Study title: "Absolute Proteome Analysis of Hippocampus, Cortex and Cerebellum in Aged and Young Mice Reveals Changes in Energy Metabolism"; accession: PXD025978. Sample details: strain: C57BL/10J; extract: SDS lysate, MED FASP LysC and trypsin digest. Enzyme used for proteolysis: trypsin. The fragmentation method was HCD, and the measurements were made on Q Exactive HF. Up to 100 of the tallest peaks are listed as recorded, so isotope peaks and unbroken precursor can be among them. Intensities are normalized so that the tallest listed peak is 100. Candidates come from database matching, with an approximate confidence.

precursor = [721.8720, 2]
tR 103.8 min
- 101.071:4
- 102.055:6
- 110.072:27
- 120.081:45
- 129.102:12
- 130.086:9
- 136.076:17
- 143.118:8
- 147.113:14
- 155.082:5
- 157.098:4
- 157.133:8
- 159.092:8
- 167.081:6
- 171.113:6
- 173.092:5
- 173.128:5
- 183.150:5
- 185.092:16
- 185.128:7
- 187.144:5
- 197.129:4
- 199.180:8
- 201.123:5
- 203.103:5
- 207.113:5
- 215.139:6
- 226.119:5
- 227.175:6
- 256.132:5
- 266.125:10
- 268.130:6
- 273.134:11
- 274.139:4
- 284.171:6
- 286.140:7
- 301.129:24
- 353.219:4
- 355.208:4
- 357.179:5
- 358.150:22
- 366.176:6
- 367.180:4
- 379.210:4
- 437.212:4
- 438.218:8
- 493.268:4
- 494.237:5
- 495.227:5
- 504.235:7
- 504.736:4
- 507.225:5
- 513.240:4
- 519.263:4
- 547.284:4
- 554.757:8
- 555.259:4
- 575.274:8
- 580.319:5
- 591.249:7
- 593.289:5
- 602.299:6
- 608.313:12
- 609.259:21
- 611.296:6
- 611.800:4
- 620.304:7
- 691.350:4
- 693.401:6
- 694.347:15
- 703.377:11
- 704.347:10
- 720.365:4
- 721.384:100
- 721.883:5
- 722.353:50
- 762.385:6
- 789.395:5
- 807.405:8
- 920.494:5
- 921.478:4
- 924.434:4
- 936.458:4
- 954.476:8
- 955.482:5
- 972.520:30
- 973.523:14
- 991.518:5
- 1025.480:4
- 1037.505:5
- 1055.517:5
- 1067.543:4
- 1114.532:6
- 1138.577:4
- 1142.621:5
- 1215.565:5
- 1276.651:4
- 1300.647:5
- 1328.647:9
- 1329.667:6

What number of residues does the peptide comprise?
Residues: 13.

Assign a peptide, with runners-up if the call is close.
- NWGLPIAAINDMK, probability 0.90

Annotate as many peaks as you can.
m/z 129.102: y1-H2O
m/z 130.086: y1-NH3
m/z 147.113: y1
m/z 159.092: imm(W)
m/z 273.134: a2
m/z 274.139: a2 13C
m/z 301.129: b2
m/z 353.219: int(PIAA)
m/z 358.150: b3
m/z 507.225: y4
m/z 602.299: y5-H2O
m/z 620.304: y5
m/z 691.350: y6
m/z 721.883: p++
m/z 762.385: y7
m/z 972.520: y9
m/z 973.523: y9 13C
m/z 1142.621: y11

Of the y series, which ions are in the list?
y1, y4, y5, y6, y7, y9 and y11.

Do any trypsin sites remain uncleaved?
Count: 0.

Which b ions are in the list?
b2 and b3.